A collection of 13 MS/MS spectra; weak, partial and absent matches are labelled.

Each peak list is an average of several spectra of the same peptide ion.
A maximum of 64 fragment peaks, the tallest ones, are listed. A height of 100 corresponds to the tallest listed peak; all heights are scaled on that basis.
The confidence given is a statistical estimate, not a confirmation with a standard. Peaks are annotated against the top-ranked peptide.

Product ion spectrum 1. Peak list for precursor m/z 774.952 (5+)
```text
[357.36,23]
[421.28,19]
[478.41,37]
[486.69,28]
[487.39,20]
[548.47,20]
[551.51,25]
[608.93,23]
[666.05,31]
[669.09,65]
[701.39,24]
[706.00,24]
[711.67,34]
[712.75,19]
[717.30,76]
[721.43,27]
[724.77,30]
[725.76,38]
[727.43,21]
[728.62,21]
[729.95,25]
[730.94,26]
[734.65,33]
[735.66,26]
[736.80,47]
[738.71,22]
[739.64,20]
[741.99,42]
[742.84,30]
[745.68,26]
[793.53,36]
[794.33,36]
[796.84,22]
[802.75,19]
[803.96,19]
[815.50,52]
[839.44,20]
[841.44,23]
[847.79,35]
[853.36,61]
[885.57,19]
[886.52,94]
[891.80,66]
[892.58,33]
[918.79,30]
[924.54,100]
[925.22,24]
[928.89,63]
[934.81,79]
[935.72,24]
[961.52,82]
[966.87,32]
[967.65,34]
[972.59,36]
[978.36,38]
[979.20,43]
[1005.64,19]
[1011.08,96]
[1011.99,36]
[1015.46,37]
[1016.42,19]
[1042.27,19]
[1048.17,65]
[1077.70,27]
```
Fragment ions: 548.47 y4; 357.36 b6^2; 841.44 b7 +Q; 421.28 b7^2; 972.59 b8 +M; 486.69 b8^2; 551.51 b9^2 +E; 608.93 b10^2 +D; 666.05 b11^2 +N
Peptide matches:
- KVHNYAQMEDNY(ph)FETDEEDKRVDEEKFLLR, probability 65%
- KVHNYAQMEDNYFET(ph)DEEDKRVDEEKFLLR, probability 25%

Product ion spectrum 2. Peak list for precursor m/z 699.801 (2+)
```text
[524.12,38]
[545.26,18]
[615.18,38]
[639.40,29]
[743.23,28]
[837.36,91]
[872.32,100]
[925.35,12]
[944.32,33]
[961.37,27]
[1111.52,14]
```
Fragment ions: 837.36 y7; 1111.52 y9 +NC(cam); 961.37 b9; 545.26 b5-NH3; 615.18 b6-H2O; 743.23 b7-H2O; 872.32 b8-H2O; 944.32 b9-NH3
Peptide matches:
- EASNC(cam)AQEAYQK, probability 90%
Species: Plasmodium falciparum

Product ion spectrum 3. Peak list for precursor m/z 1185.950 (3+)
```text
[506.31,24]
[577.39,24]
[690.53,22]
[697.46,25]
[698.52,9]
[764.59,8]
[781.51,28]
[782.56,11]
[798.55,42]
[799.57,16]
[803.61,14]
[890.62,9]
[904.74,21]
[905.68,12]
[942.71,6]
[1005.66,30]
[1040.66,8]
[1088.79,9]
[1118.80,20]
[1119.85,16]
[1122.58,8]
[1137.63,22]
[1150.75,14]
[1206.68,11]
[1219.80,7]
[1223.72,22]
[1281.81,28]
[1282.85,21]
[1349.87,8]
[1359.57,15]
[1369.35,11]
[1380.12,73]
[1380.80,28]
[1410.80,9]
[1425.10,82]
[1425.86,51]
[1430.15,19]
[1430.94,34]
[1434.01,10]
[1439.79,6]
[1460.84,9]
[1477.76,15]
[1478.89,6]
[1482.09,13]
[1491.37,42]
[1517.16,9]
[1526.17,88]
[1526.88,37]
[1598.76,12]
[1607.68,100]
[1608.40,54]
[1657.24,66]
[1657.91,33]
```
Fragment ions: 506.31 y4; 577.39 y5 +A; 690.53 y6 +I; 803.61 y7 +L; 904.74 y8 +T; 1005.66 y9 +T; 1118.80 y10 +L; 1281.81 y11 +Y; 1410.80 y12 +E; 1380.12 y24^2; 1430.15 y25^2 +T; 697.46 b6; 798.55 b7 +T; 1223.72 b11; 1439.79 b13 +SE; 1219.80 b21^2; 1434.01 b25^2; 1526.17 b27^2 +IA; 1657.24 b29^2 +YV; 781.51 b7-NH3; 1206.68 b11-NH3; 1425.10 b25-H2O^2; 1607.68 b28^2 or y28^2; 698.52 b6+i; 782.56 b7-NH3+i; 799.57 b7+i; 905.68 y8+i; 1119.85 y10+i; 1282.85 y11+i
Peptide matches:
- NLNEILTPQTVSETDFIETEYLTTLIAYVPK, probability 90%

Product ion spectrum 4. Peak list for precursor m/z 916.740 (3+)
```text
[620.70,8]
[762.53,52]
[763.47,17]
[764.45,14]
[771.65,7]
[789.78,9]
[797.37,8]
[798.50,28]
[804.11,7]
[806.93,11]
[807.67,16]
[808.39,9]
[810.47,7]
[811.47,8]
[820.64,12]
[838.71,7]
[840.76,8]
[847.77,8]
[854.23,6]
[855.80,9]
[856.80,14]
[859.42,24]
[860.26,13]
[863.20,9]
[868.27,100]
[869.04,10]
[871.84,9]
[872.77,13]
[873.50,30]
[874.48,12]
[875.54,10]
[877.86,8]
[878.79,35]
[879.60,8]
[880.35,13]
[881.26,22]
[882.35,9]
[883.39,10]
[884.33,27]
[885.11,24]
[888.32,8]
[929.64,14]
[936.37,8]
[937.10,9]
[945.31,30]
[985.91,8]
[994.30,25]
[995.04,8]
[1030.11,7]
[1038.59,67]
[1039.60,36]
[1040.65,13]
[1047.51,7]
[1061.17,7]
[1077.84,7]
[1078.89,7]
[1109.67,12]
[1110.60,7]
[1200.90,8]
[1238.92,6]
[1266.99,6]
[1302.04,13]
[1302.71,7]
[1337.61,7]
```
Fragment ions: 762.53 y7; 1038.59 y9 +FE; 1109.67 y10 +A; 1337.61 b11; 820.64 b14^2 +TNS; 929.64 b16^2 +AF; 994.30 b17^2 +E; 1200.90 b21^2; 1302.04 b23^2 +MA; 873.50 y8-H2O; 995.04 y18-H2O^2; 620.70 b11-H3PO4^2; 771.65 b14-H3PO4^2; 806.93 b15-H3PO4^2; 945.31 b17-H3PO4^2; 811.47 b7-H3PO4 or b14-H2O^2; 884.33 precursor-H3PO4^3; 763.47 y7+i; 874.48 y8-H2O+i; 1039.60 y9+i; 1110.60 y10+i
Peptide matches:
- AYHEQLS(ph)VSEITNSAFEPANMMAK, probability 55%
- AYHEQLSVS(ph)EITNSAFEPANMMAK, probability 30%
- anything else, probability 15%

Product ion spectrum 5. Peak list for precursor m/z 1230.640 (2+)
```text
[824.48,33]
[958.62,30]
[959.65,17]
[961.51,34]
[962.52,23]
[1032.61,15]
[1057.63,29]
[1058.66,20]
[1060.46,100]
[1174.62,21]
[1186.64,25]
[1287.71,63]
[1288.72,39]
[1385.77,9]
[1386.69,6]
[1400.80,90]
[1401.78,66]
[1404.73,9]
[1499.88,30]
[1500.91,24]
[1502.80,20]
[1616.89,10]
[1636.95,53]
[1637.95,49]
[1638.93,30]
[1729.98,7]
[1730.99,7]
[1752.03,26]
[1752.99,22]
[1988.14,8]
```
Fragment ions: 958.62 y9; 1057.63 y10 +V; 1186.64 y11 +E; 1287.71 y12 +T; 1400.80 y13 +I; 1499.88 y14 +V; 1636.95 y15 +H; 1752.03 y16 +D; 824.48 b7; 961.51 b8 +H; 1060.46 b9 +V; 1502.80 b13; 1729.98 b15 +LN; 1385.77 b12-H2O; 1032.61 a9; 959.65 y9+i; 962.52 b8+i; 1058.66 y10+i; 1288.72 y12+i; 1401.78 y13+i; 1500.91 y14+i; 1637.95 y15+i; 1730.99 b15+i; 1752.99 y16+i
Peptide matches:
- VLETHEDHVITEVLNSAVIGER, probability 90%

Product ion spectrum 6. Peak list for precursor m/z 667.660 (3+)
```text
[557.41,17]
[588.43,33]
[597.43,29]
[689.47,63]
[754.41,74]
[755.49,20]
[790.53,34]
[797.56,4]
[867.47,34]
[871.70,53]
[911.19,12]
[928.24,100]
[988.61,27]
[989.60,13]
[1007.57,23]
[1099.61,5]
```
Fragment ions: 588.43 y5; 689.47 y6 +T; 790.53 y7 +T; 754.41 b7; 867.47 b8 +L; 871.70 b16^2; 928.24 b17^2 +I; 988.61 y9-H2O; 557.41 b11-H3PO4^2; 597.43 b11-H2O^2; 755.49 b7+i; 989.60 y9-H2O+i
Peptide matches:
- RAS(ph)GTSNLQDTTTTNLIK, probability 40%
- RASGTS(ph)NLQDTTTTNLIK, probability 25%
- RASGT(ph)SNLQDTTTTNLIK, probability 25%

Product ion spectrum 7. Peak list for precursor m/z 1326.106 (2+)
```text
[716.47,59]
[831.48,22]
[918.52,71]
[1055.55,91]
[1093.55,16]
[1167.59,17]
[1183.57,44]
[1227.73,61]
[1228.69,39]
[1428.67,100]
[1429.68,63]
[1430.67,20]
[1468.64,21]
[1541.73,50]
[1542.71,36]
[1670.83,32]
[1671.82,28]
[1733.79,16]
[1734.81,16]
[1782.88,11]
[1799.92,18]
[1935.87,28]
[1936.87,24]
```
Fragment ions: 716.47 y6; 831.48 y7 +D; 918.52 y8 +S; 1055.55 y9 +H; 1183.57 y10 +Q; 1428.67 y12 +NM; 1541.73 y13 +I; 1670.83 y14 +E; 1468.64 b12; 1733.79 b14 +QH; 1935.87 b16 +SD; 1093.55 b9-NH3; 1429.68 y12+i; 1542.71 y13+i; 1671.82 y14+i; 1734.81 b14+i; 1936.87 b16+i
Peptide matches:
- DIFNFSEQEINMQHSDILEGER, probability 90%

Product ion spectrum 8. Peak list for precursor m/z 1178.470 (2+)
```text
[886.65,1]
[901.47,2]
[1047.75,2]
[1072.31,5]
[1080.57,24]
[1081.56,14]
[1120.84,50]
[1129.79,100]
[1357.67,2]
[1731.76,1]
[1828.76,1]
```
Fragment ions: 1120.84 y18^2; 901.47 b7; 1828.76 b15; 1357.67 y12-H3PO4; 1072.31 y18-H3PO4^2; 1129.79 precursor-H3PO4^2
Peptide matches:
- DLHNC(cam)NFS(ph)NSSDKNDSFFK, probability 20%
- DLHNC(cam)NFSNSS(ph)DKNDSFFK, probability 15%
- DLHNC(cam)NFSNS(ph)SDKNDSFFK, probability 15%
- DLHNC(cam)NFSNSSDKNDS(ph)FFK, probability 5%
- anything else, probability 45%

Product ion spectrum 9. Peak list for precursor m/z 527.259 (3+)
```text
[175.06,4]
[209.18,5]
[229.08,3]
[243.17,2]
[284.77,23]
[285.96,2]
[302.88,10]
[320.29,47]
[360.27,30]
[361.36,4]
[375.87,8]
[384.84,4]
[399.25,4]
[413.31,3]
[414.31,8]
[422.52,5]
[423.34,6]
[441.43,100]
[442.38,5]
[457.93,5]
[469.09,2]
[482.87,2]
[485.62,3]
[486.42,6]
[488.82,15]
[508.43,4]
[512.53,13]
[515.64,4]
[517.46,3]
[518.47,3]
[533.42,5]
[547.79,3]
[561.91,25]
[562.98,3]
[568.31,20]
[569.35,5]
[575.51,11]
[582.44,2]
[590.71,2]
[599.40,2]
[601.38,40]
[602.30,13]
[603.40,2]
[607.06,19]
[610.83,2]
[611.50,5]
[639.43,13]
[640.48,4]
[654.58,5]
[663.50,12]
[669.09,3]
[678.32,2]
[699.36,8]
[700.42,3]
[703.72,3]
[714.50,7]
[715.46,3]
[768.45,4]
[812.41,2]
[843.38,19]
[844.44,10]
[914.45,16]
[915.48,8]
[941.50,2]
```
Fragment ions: 175.06 y1 +R; 360.27 y3 +GQ; 568.31 y5 +HA; 284.77 y5^2; 320.29 y6^2 +A; 768.45 y7 +E; 384.84 y7^2; 441.43 y8^2 +L; 582.44 y10^2 +S(ph)D; 699.36 b5; 812.41 b6 +L; 941.50 b7 +E; 575.51 b9^2 +AH; 610.83 b10^2 +A; 413.31 y4-H2O; 533.42 y10-H3PO4^2; 607.06 y11-H3PO4^2; 663.50 y12-H3PO4^2; 486.42 b4-H3PO4; 601.38 b5-H3PO4; 714.50 b6-H3PO4; 422.52 b7-H3PO4^2; 914.45 b8-H3PO4; 457.93 b8-H3PO4^2; 561.91 b10-H3PO4^2; 654.58 b12-H3PO4^2; 639.43 y6 or b11^2; 361.36 y3+i; 569.35 y5+i; 602.30 b5-H3PO4+i; 700.42 b5+i; 715.46 b6-H3PO4+i; 915.48 b8-H3PO4+i
Peptide matches:
- K(me2)LFS(ph)DLEAHAGQR, probability 90%
- (me2)-KLFS(ph)DLEAHAGQR, probability 5%
Species: Plasmodium falciparum

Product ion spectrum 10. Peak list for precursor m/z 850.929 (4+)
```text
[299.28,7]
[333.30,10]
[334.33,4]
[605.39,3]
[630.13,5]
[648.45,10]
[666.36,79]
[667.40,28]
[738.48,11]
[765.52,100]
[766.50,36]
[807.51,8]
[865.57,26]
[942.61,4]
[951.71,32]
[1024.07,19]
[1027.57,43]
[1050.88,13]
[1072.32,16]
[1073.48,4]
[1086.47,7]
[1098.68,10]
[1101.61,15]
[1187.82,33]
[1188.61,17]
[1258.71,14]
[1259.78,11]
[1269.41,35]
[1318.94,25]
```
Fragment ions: 333.30 y3 +VSK; 666.36 y6 +FDA; 765.52 y7 +V; 1027.57 y9 +YV; 1098.68 y10 +A; 1258.71 y11 +C(cam); 630.13 y11^2; 1050.88 y18^2; 738.48 y19^3 +I; 1101.61 b11; 951.71 b18^2; 1072.32 b20^2 +IQ; 1187.82 b22^2 +C(cam)A; 1269.41 b23^2 +Y; 1318.94 b24^2 +V; 648.45 y6-H2O; 299.28 b4-H2O; 942.61 b18-H2O^2; 667.40 y6+i; 766.50 y7+i; 1259.78 y11+i
Peptide matches:
- GASTTLTELVQSIDKNNEIQC(cam)AYVVFDAVSK, probability 90%
Species: Plasmodium falciparum

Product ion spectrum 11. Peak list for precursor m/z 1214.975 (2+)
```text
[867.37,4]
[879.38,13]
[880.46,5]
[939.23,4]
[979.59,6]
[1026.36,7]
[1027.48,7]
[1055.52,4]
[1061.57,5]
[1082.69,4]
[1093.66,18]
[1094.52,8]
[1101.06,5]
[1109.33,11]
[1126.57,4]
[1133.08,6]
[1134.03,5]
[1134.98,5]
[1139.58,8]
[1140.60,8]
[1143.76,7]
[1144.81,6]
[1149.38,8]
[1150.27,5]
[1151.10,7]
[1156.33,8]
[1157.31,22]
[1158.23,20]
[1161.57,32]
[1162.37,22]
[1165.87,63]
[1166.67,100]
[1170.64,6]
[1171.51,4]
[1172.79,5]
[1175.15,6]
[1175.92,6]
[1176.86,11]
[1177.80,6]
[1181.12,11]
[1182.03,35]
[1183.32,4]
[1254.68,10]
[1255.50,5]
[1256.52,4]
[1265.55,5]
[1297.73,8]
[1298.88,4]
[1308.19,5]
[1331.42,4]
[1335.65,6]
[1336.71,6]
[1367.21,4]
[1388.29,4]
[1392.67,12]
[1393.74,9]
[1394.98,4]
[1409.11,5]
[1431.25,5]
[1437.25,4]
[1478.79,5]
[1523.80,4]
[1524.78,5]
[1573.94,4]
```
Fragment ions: 979.59 y8; 1093.66 y9 +N; 1392.67 y12 +GLE; 1523.80 y13 +M; 1109.33 b10-H3PO4; 1165.87 precursor-H3PO4^2; 1393.74 y12+i; 1524.78 y13+i
Peptide matches:
- GYES(ph)DNC(cam)MGLENNQDAQYLK, probability 90%

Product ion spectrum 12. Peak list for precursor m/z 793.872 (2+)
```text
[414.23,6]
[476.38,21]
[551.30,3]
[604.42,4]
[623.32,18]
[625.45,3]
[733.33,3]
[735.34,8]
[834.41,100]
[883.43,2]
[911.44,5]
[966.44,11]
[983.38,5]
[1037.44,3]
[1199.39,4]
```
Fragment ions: 476.38 y4; 834.41 y8; 551.30 b5; 911.44 b9; 604.42 b6-H2O; 735.34 b7-H2O; 883.43 a9
Peptide matches:
- Q(pyro)DLPNAMSAAEVTEK, probability 90%
Species: Plasmodium falciparum

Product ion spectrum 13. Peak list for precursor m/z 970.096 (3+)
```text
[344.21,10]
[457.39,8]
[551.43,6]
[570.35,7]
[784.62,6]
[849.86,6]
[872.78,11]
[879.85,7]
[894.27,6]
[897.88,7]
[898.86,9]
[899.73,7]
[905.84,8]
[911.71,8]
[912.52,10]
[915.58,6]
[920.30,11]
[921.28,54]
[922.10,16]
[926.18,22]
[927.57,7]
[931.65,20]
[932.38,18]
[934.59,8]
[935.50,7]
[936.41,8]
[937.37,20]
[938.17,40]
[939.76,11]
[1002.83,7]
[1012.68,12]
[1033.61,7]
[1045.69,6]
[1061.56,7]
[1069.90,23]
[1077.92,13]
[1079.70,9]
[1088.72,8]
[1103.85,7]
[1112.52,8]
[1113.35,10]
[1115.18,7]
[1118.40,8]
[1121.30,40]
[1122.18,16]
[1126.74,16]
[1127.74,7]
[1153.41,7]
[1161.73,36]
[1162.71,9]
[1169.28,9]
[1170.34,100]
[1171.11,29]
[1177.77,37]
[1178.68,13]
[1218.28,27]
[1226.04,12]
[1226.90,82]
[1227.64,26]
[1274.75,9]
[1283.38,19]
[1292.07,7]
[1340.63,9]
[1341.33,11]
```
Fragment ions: 551.43 y4; 898.86 y14^2; 1012.68 y16^2 +NN; 1069.90 y17^2 +N; 1126.74 y18^2 +N; 1170.34 y19^2 +S; 1226.90 y20^2 +I; 1283.38 y21^2 +I; 1340.63 y22^2 +D; 932.38 y23^3 +N; 344.21 b3 +NND; 457.39 b4 +I; 570.35 b5 +I; 1113.35 b10; 1227.64 b11 +N; 1079.70 b18^2; 1121.30 y19-H3PO4^2; 1177.77 y20-H3PO4^2
Peptide matches:
- NNDIISNNNNNDYNS(ph)DKQSIQYLK, probability 45%
- NNDIISNNNNNDYNSDKQS(ph)IQYLK, probability 40%
- NNDIISNNNNNDY(ph)NSDKQSIQYLK, probability 10%

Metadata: Taxonomy: Plasmodium falciparum. Fragmented by CID. Fragment m/z values are accurate only to about 0.5.